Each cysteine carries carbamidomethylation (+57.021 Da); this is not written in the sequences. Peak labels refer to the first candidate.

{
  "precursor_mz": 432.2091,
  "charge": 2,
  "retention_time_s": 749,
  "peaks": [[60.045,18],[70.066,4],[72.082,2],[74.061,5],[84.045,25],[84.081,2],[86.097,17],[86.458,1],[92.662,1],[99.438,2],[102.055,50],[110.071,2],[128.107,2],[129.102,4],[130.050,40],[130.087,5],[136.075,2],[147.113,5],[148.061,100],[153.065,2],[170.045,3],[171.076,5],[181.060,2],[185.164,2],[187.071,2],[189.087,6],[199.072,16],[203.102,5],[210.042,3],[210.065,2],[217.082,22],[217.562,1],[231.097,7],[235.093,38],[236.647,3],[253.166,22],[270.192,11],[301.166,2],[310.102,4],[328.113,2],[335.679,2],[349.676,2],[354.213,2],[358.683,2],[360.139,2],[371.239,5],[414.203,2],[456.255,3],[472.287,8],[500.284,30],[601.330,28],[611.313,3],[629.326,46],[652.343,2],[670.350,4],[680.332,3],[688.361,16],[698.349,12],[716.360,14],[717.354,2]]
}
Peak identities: 148.061 = y1 +E, 235.093 = y2 +S, 270.192 = b2 +LR, 371.239 = b3 +T, 500.284 = b4 +E, 629.326 = b5 +E, 716.360 = b6 +S, 358.683 = b6++, 130.050 = y1-H2O, 217.082 = y2-H2O, 253.166 = b2-NH3, 354.213 = b3-NH3, 611.313 = b5-H2O, 698.349 = b6-H2O, 349.676 = b6-H2O++, 472.287 = a4, 601.330 = a5, 688.361 = a6, 203.102 = internal TE-CO, 231.097 = internal TE, 360.139 = internal TEE, 60.045 = immonium S, 74.061 = immonium T, 84.045 = immonium E-H2O, 86.097 = immonium L/I, 102.055 = immonium E
Proposed peptide: LRTEESE
Confidence in the match: very strong
PTMs: none; Calculated mass: 862.4032 Da; Precursor error: +0.5 ppm; Intensity explained: 83%; Species: Caenorhabditis elegans; Residues the ladder does not order: L1-R2

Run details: Species in the dataset: Caenorhabditis elegans and Homo sapiens. Enzymatic digestion was performed using trypsin. Precursors were fragmented using HCD; instrument: Q Exactive HF.